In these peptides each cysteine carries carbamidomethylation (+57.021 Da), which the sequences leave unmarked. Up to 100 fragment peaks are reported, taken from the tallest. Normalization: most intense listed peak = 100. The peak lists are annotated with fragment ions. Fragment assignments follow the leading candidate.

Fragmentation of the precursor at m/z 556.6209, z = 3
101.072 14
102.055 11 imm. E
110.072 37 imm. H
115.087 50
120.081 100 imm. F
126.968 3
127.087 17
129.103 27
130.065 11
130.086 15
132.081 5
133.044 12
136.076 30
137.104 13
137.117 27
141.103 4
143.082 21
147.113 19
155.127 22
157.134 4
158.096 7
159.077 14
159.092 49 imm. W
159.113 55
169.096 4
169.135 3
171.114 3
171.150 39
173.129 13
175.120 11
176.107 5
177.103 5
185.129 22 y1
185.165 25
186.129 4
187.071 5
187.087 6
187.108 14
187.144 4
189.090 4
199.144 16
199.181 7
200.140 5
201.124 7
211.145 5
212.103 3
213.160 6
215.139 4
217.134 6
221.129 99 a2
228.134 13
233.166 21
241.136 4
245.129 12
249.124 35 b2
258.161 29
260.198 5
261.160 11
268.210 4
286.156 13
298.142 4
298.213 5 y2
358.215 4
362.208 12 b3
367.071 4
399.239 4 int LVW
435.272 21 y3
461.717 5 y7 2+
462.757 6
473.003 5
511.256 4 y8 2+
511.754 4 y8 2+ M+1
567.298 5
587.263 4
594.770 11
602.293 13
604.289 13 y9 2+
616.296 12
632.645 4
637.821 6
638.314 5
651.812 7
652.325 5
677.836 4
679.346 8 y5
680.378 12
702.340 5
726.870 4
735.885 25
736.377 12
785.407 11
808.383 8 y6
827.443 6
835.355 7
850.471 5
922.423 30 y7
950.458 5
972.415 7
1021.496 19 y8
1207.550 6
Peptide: TFLVWVNEEDHLR(+10)
Conf.: very high, 99%
Modified residues: a heavy SILAC label on R13; Calculated monoisotopic mass: 1666.8343 Da; Precursor error: +4.0 ppm; Source protein: Creatine kinase B-type (CKB, P12277); Location: 224-236; Measured neutral mass: 1666.841 Da; Residues the ladder does not order: T1-F2, E9-D10

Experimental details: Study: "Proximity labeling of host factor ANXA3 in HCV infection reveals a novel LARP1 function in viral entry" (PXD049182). Conditions of this sample: organism: Homo sapiens; hepatitis C virus; strain: Huh7.5; material: cell lysate streptavidin pull-down; extract: biotinylated proteins, streptavidin enrichment, in-gel trypsin digest. Protease: trypsin. The peptide ions were fragmented by HCD; the mass spectrometer was Q Exactive.